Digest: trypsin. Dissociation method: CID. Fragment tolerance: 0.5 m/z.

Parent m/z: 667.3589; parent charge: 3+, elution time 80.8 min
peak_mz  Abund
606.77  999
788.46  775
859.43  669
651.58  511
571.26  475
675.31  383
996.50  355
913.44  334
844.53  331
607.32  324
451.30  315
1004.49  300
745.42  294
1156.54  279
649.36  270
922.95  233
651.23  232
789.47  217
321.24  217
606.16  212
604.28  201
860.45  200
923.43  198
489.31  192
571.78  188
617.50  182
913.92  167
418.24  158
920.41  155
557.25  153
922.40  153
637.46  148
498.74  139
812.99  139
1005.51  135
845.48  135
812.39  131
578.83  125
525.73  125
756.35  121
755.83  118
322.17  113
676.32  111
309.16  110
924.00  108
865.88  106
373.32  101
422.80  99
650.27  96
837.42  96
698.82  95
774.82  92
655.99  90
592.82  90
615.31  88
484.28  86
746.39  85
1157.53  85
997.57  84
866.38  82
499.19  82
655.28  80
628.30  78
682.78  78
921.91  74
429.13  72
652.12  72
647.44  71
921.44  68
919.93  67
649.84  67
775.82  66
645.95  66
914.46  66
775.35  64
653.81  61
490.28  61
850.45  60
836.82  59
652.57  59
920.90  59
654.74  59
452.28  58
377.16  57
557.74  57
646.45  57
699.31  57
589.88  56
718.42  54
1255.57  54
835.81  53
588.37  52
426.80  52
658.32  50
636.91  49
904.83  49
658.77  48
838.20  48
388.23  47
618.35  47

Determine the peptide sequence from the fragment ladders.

Converting the precursor at m/z 667.3589 (3+) to neutral mass gives 1999.055 Da.

y ladder as read from the C-terminus, with water plus a proton (19.018) as the base:
y? 377.16: +358.14 = a gap (residues unknown)
y? 604.28: +227.12 = a gap that may be A + R, or L/I + N, or Q + V (this step gives no order)
y? 675.31: +71.03 = A
y? 788.46: +113.15 = L/I
y? 859.43: +70.97 = A
y? 996.50: +137.07 = H
y? 1156.54: +160.04 = C(+57.02)
y? 1255.57: +99.03 = V
How far from the last y ion to MH+? 744.49 = a gap (residues unknown)

b series, read from the N-terminus, starting from a proton (1.007):
b1 418.24: +417.23 = L/I with the terminal +304.21
b2 489.31: +71.07 = A
b3 617.50: +128.19 = Q
b4 745.42: +127.92 = Q
b5 844.53: +99.11 = V
b6 1004.49: +159.96 = C(+57.02)

That gives (+304.21)-LAQQVC(+57.02)HALA{227.12}{358.14}; these steps do not settle the rest. Any L could be I.

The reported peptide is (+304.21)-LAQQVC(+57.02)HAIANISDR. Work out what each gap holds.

NI accounts for the 227.12 gap (calc. 227.127).
SDR accounts for the 358.14 gap (calc. 358.160).
The whole peptide comes to 1999.059 Da, against 1999.055 measured.

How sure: high
Matched peaks:
606.77,b8^2+
788.46,y7
859.43,y8
571.26,b7^2+
675.31,y6
996.50,y9
913.44,b14^2+
844.53,b5
1004.49,b6
745.42,b4
1156.54,y10
789.47,y7 isotope
604.28,y5
860.45,y8 isotope
489.31,b2
617.50,b3
418.24,b1
498.74,y9^2+
1005.51,b6 isotope
845.48,b5 isotope
812.39,b12^2+
578.83,y10^2+
755.83,b11^2+
676.32,y6 isotope
698.82,b10^2+
746.39,b4 isotope
1157.53,y10 isotope
997.57,y9 isotope
628.30,y11^2+
377.16,y3
1255.57,y11
658.32,y6-NH3
618.35,b3 isotope